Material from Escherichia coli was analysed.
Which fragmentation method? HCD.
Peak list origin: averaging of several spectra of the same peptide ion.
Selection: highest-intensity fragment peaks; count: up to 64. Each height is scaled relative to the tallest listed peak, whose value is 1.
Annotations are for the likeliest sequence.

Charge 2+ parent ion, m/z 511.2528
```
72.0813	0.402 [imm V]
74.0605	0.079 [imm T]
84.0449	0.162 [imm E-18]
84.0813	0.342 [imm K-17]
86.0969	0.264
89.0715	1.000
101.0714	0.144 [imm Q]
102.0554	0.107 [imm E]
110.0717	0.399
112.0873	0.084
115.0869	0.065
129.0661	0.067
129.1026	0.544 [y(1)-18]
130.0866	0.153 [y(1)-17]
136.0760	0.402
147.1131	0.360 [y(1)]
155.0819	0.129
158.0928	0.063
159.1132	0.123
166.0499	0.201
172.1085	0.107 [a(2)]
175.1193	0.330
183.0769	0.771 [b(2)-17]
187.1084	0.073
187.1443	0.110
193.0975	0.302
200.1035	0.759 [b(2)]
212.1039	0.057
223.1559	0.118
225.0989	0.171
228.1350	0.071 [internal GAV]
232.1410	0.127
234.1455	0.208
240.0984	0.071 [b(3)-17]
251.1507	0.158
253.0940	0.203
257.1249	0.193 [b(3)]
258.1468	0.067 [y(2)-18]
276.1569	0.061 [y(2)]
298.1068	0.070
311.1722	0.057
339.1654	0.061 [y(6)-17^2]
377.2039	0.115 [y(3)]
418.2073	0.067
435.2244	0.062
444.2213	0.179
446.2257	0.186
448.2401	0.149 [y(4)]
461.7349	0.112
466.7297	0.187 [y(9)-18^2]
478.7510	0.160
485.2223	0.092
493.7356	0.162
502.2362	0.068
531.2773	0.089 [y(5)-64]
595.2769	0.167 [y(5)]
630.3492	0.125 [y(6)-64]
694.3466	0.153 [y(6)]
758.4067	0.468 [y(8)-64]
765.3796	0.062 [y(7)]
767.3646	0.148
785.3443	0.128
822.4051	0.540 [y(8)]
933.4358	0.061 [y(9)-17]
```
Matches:
* AQGAVM(ox)ATEK (confidence 99%)
PTMs: oxidation on M6 | Elemental formula: C41H72N12O16S | Bond coverage: 8 of 9